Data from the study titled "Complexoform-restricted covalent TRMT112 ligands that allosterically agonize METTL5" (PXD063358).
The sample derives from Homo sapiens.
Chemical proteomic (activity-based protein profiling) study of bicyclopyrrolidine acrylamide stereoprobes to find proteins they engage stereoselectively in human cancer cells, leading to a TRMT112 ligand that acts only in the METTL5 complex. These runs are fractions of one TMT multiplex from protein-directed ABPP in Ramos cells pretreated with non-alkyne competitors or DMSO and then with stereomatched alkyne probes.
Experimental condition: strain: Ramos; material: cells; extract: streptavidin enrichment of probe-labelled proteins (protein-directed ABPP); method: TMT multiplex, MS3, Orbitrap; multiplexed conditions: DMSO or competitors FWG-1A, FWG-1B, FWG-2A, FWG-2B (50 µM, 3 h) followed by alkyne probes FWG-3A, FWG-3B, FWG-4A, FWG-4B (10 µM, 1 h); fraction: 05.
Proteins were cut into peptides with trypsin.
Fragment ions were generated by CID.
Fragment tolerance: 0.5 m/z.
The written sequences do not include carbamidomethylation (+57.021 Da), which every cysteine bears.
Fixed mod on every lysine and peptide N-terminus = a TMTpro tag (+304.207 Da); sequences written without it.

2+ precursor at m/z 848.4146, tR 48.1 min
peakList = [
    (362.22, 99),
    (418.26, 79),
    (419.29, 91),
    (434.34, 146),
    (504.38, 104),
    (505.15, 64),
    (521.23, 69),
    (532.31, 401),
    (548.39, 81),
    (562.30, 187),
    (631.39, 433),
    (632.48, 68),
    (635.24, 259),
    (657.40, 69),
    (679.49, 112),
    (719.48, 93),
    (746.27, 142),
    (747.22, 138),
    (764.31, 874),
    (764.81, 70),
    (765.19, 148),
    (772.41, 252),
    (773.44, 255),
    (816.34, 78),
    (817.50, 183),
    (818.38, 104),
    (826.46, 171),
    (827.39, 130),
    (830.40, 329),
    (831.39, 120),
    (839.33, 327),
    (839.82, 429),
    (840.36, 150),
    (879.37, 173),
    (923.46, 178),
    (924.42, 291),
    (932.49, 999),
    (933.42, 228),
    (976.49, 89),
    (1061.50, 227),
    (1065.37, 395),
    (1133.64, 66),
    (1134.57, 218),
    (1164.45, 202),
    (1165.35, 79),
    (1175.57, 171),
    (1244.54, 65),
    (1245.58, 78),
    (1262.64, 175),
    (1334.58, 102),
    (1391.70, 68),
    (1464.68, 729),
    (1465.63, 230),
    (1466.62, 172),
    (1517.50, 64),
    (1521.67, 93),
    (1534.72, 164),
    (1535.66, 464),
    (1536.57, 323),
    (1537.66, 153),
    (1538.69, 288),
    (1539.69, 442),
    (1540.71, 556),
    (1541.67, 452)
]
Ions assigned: {"434.34": "y4", "521.23": "y5", "635.24": "y6", "764.31": "y7", "879.37": "y8", "1065.37": "y9", "1164.45": "y10", "1334.58": "y12", "362.22": "b1", "419.29": "b2", "532.31": "b3", "631.39": "b4", "817.50": "b5", "932.49": "b6", "1061.50": "b7", "1175.57": "b8", "1262.64": "b9", "1464.68": "b11", "1521.67": "b12", "746.27": "y7-H2O", "1244.54": "b9-H2O", "1245.58": "b9-NH3", "504.38": "a3", "839.82": "prec-H2O^2", "632.48": "b4 M+1", "818.38": "b5 M+1", "933.42": "b6 M+1", "1165.35": "y10 M+1", "1465.63": "b11 M+1"}
First choice: GGLVWDENSSDGR
Certainty: 99%
Calculated monoisotopic mass: 1694.8185 Da
Cleavages seen: 11 of 12
Protein match: Dual specificity protein kinase CLK3 (CLK3, P49761)
Position in protein: 410-422
Organism: Homo sapiens
Measured neutral mass: 1694.815 Da
Residues whose order the peaks leave open: S10-D11